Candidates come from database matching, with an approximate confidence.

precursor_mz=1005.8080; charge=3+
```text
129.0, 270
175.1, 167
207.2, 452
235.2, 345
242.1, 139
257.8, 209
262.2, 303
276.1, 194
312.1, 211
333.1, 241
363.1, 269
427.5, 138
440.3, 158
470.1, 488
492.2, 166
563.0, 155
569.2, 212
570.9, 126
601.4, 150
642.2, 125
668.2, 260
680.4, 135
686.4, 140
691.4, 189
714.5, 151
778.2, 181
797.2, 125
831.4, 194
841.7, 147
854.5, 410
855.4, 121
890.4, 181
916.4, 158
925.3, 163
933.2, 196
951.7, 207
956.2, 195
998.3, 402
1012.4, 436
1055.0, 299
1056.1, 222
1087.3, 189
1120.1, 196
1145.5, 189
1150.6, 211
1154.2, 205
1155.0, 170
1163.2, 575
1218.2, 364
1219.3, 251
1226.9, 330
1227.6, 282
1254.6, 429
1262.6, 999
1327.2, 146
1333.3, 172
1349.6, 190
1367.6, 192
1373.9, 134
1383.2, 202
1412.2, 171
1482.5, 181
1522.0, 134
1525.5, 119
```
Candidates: {"SFQEAQSELNQAAEDLNQSAGEVVHASR": "99%"}
Modified residues: none
Formula: C124H195N39O49
Precursor mass error: +1.9 ppm
Stretches of unproven order: S1-F2, N10-A12, A13-E14
Interpreted peaks: b11 or y24^2+ = 1262.6; y22^2+ = 1163.2; y4 = 470.1; a2 = 207.2; y10 = 1012.4; y12 = 1254.6; y8 = 854.5; y19^2+ = 998.3; y23-18^2+ = 1218.2; b2 = 235.2; y23^2+ = 1226.9; y2 = 262.2; y20^2+ = 1055.0; b3 = 363.1; y6 = 668.2; y3 = 333.1; y5 = 569.2; y22-18^2+ = 1154.2; y13 = 1367.6; y13-18 = 1349.6; b6 = 691.4; b8-17 = 890.4; y14 = 1482.5; b7 = 778.2; b25-18^2+ or b12 = 1333.3; b27-18^2+ = 1412.2; y1 = 175.1; b4 = 492.2; y9 = 925.3; y16^2+ = 841.7; y25^2+ = 1327.2; y11^2+ = 570.9; y7 = 797.2; y8 iso1 = 855.4

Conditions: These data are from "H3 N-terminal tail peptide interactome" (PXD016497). Species: Xenopus laevis. Recorded for this sample: material: egg extract; extract: biotinylated H3.3 N-terminal tail peptide pull-down, streptavidin beads. For digestion, trypsin was used. Mass spectrometer Orbitrap Fusion, fragmentation HCD. The fragment scans are low resolution (about ±0.5 m/z).